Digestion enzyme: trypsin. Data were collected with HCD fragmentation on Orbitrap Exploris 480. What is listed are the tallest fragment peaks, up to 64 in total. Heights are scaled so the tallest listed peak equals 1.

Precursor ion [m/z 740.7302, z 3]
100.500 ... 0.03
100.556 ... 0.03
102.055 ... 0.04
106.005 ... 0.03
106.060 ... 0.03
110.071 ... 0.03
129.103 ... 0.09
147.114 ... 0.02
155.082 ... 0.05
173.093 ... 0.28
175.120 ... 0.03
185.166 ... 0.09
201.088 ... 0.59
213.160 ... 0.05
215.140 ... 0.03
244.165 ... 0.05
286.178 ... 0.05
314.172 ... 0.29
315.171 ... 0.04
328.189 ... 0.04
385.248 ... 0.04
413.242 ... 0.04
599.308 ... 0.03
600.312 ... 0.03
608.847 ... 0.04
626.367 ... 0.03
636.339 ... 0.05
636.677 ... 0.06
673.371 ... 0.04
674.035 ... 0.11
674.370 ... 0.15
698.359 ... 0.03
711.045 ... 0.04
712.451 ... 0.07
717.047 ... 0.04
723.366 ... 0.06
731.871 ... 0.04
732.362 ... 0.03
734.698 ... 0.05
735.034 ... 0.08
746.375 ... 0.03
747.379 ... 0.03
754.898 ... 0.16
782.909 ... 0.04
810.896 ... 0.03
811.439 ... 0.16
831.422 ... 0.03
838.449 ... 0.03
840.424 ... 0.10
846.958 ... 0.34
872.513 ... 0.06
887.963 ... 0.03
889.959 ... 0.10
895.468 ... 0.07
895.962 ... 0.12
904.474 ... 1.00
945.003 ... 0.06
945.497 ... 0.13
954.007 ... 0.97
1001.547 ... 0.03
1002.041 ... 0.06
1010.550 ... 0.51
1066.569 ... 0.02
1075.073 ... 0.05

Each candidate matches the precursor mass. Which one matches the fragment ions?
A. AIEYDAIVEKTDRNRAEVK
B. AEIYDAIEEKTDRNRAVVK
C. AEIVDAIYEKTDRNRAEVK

C, AEIVDAIYEKTDRNRAEVK.

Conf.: very strong, 99%
Annotation:
102.06	Imm-E
129.10	y1-H2O
147.11	y1
173.09	a2
185.17	internal IV-CO
201.09	b2
213.16	internal IV
286.18	a3
314.17	b3
328.19	internal IVD
385.25	a4
413.24	b4
599.31	b6
608.85	y10++
636.34	y16+++
636.68	y16+++ isotope
673.37	y11++
674.04	y17+++
674.37	y17+++ isotope
717.05	y18+++
754.90	y12++
811.44	y13++
838.45	y14-NH3++
846.96	y14++
872.51	y7
887.96	b15++
895.47	y15-H2O++
895.96	y15-NH3++
904.47	y15++
945.00	y16-H2O++
945.50	y16-NH3++
954.01	y16++
1001.55	y17-H2O++
1002.04	y17-NH3++
1010.55	y17++
1066.57	y18-NH3++
1075.07	y18++